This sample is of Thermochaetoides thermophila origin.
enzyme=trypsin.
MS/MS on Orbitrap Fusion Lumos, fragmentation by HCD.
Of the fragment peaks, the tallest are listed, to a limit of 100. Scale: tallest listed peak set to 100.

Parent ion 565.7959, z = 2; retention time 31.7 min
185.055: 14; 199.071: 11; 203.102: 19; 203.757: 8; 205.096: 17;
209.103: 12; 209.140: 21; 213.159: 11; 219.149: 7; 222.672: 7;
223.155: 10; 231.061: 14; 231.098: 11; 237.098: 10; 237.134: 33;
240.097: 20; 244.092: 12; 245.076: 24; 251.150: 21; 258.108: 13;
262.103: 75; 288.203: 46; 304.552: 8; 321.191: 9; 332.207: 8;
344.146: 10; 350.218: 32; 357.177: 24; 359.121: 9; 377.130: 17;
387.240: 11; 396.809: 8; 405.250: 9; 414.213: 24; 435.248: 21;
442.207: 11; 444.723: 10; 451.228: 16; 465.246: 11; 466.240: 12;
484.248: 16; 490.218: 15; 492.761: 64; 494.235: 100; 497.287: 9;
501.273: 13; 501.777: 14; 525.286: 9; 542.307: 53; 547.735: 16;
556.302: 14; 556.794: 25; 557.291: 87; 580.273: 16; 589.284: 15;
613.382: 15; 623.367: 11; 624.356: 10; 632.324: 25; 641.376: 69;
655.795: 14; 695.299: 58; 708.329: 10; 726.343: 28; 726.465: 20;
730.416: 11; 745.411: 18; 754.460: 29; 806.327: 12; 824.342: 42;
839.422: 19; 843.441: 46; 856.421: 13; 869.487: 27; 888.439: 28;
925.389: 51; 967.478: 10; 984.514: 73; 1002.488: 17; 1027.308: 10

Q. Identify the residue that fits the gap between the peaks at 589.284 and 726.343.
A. Observed 137.059, residue mass 137.059, matched to histidine (H).

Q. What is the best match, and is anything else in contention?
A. KYLHVLDDQ, near certain

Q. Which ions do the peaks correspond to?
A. 262.103 [y2] | 377.130 [y3] | 490.218 [y4] | 589.284 [y5] | 726.343 [y6] | 839.422 [y7] | 1002.488 [y8] | 405.250 [b3] | 542.307 [b4] | 641.376 [b5] | 321.191 [b5++] | 754.460 [b6] | 869.487 [b7] | 435.248 [b7++] | 984.514 [b8] | 492.761 [b8++] | 244.092 [y2-H2O] | 245.076 [y2-NH3] | 359.121 [y3-H2O] | 708.329 [y6-H2O] | 387.240 [b3-H2O] | 525.286 [b4-NH3] | 623.367 [b5-H2O] | 624.356 [b5-NH3] | 484.248 [b8-NH3++] | 613.382 [a5] | 726.465 [a6] | 556.794 [p-H2O++] | 209.140 [internal HV-CO] | 213.159 [internal VL] | 223.155 [internal LH-CO] | 231.061 [internal DD] | 237.134 [internal HV] | 251.150 [internal LH] | 344.146 [internal LDD] | 350.218 [internal LHV] | 414.213 [internal YLH] | 465.246 [internal HVLD]
Likely also present: GFTEEDFER [z=2] - 205.096 [b2] | 451.228 [y3] | 695.299 [y5] | 824.342 [y6] | 925.389 [y7]